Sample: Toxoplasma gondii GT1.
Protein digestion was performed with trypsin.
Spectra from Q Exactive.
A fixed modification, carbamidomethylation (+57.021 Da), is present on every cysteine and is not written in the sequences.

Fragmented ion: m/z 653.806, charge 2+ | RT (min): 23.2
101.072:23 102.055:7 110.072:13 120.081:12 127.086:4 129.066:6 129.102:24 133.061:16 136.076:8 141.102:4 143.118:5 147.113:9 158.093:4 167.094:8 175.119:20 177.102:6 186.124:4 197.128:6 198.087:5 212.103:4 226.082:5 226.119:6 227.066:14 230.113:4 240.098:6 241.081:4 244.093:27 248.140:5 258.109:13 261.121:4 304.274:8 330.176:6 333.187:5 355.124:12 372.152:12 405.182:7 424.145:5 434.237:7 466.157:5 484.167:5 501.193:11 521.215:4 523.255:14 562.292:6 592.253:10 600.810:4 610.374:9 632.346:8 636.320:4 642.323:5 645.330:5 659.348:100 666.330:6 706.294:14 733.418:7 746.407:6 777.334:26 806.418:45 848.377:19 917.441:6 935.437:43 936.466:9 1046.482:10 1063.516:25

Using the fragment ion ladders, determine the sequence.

The uncharged mass of the precursor at m/z 653.806 (2+) is 1305.597 Da.

y-ion ladder, read starting at the C-terminus, from H2O plus a proton (19.018):
y1 175.119: +156.101 = R
y3 333.187: +158.068 = a gap that could be A + S, or G + T
y4 434.237: +101.050 = T
y5 562.292: +128.055 = Q
y6 659.348: +97.056 = P
y7 806.418: +147.070 = F
y9 1063.516: +257.098 = a gap that could be A + W, or C(+57.02) + P, or E + Q
From the last y ion to the intact peptide (MH+): 243.09 = a gap that could be D + Q, or E + N, or G + W

The b-ion series, read from the N-terminus, with a start of 1.007 (one proton):
b2 244.093: +243.086 = a gap that could be D + Q, or E + N, or G + W
b3 372.152: +128.059 = Q
b4 501.193: +129.041 = E

Partial sequence: [gap 243.086]QEFPQT[gap 158.068]R.

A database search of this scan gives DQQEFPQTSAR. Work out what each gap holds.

- DQ: calculated 243.086, observed 243.086
- SA: calculated 158.069, observed 158.068
Its calculated mass is 1305.595 Da, and the precursor gives 1305.597.

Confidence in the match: 0.99
Ion assignments: 175.119 y1 | 333.187 y3 | 434.237 y4 | 562.292 y5 | 659.348 y6 | 330.176 y6²⁺ | 806.418 y7 | 1063.516 y9 | 244.093 b2 | 372.152 b3 | 501.193 b4 | 158.093 y1-NH3 | 642.323 y6-NH3 | 917.441 y8-H2O | 1046.482 y9-NH3 | 523.255 y9-H2O²⁺ | 226.082 b2-H2O | 227.066 b2-NH3 | 355.124 b3-NH3 | 484.167 b4-NH3 | 212.103 internal-QT-H2O | 226.119 internal-PQ | 230.113 internal-QT | 240.098 internal-QE-H2O | 258.109 internal-QE | 101.072 Imm-Q | 102.055 Imm-E | 120.081 Imm-F